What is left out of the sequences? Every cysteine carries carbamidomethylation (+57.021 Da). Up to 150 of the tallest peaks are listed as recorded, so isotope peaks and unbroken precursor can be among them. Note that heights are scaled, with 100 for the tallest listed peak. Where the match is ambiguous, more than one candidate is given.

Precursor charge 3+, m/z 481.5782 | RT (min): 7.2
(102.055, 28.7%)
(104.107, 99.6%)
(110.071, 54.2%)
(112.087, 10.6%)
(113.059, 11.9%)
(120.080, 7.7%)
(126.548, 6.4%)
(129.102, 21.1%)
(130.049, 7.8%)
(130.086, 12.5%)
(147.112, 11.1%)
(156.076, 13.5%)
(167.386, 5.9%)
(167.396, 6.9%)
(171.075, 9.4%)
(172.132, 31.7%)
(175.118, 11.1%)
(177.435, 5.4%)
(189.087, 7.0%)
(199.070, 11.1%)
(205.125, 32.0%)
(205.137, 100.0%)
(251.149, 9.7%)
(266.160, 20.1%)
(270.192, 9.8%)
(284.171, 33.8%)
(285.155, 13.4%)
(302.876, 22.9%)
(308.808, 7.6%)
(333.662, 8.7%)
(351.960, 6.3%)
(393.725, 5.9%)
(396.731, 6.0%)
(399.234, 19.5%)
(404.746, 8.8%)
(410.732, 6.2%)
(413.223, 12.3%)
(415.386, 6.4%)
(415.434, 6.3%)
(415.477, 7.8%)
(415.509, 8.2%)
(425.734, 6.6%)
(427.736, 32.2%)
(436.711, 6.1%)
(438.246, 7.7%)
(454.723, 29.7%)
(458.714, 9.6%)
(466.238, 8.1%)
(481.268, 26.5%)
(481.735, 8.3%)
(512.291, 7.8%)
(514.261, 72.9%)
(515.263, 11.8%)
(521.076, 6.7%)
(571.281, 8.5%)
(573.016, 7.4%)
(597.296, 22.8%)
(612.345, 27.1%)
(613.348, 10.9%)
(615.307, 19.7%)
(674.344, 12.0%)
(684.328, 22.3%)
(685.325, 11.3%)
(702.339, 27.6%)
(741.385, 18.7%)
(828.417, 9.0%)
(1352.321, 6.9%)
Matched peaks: y1 at 147.112, y2 at 284.171, y5 at 612.345, y6 at 741.385, y7 at 828.417, b2 at 270.192, b3 at 399.234, b4 at 514.261, b5 at 615.307, b6 at 702.339, y1-H2O at 129.102, y1-NH3 at 130.086, y2-H2O at 266.160, b5-H2O at 597.296, b6-H2O at 684.328, b10-H2O++ at 571.281, a6 at 674.344, TNLH internal at 466.238, imm E at 102.055, imm H at 110.071, imm R-NH3 at 112.087, b4 isotope at 515.263, y5 isotope at 613.348, b6-H2O isotope at 685.325
Proposed sequence: RLEDTSETNLHK
Reliability: 0.99
Formula: C59H99N19O23 | Cleavages seen: 8 of 11 | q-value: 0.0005 | Source protein: Ubiquinol-cytochrome c reductase complex assembly factor 5 (Uqcc5, Q8C1Q6) | Location: 66-77 | Species: Mus musculus

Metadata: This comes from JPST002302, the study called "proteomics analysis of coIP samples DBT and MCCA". Organism(s): Mus musculus. Sample conditions: treatment: anti-DBT antibody pull-down. Protease used: trypsin. These are HCD spectra acquired on Q Exactive.